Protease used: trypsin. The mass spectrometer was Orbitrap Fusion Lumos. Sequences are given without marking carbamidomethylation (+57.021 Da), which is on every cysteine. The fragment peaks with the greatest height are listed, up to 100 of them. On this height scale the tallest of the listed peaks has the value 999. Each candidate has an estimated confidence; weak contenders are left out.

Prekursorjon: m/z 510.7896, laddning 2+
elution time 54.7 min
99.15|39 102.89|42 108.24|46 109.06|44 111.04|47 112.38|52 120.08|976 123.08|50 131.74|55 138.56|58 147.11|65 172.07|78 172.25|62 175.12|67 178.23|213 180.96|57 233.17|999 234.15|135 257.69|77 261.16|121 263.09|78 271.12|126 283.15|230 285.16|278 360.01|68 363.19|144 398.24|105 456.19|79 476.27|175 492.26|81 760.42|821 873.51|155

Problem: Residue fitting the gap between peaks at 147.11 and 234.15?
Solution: Between the peaks lies a gap of 87.04, matching serine (S), for which the residue mass is 87.03.

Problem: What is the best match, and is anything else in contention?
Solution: FLGNIIESK, probability 0.99

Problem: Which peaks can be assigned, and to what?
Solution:
imm(F)	120.08
y1	147.11
internal GN	172.07
a2	233.17
y2	234.15
b2	261.16
internal LGN	285.16
y3	363.19
internal LGNI	398.24
y4	476.27
y7	760.42
y8	873.51

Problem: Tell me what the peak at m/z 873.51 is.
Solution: At m/z 873.51: y8, corresponding to the last 8 residues (LGNIIESK), charge 1+.